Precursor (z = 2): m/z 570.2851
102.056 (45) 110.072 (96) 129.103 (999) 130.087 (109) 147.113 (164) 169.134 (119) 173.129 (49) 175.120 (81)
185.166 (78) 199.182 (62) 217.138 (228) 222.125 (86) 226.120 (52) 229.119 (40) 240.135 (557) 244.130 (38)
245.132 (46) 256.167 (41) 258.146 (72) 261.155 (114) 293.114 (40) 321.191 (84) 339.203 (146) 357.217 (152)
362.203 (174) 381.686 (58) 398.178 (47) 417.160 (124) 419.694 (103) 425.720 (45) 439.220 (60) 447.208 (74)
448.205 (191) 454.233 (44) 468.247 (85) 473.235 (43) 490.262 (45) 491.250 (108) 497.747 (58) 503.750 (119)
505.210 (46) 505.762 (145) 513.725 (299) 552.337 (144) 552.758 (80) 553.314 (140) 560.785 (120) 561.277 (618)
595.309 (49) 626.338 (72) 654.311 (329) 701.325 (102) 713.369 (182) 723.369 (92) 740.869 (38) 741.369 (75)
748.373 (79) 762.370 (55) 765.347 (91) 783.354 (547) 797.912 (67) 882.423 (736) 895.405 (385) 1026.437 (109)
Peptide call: EKVEYETNK
ID confidence: firm
Mods: none
Formula: C49H78N12O19
Calculated mass: 1138.5506 Da
Intensity explained: 56%
Bonds covered: 8 of 8
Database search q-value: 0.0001
From protein: Diphthine synthase (dphB, Q6LZN6)
Position in protein: 60-68
Neutral mass: 1138.556 Da
Explained peaks: 102.056 is a1, 129.103 is y1-H2O, 130.087 is y1-NH3, 147.113 is y1, 229.119 is internal VE, 240.135 is b2-H2O, 244.130 is y2-NH3, 258.146 is b2, 261.155 is y2, 293.114 is internal EY, 339.203 is b3-H2O, 357.217 is b3, 362.203 is y3, 468.247 is b4-H2O, 473.235 is y4-H2O, 491.250 is y4, 505.762 is y8^2, 561.277 is precursor-H2O^2, 654.311 is y5, 765.347 is y6-H2O, 783.354 is y6, 882.423 is y7

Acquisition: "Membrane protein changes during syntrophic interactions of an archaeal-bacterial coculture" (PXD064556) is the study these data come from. Species listed for the study: Nitratidesulfovibrio vulgaris str. Hildenborough and Methanococcus maripaludis S2. The sample: treatment: monoculture; material: whole cells; medium: CCMA medium, anaerobic, 37 °C; time: stationary phase. Digestion enzyme: trypsin. For these measurements the instrument was Orbitrap Exploris 480 and fragmentation was done by HCD.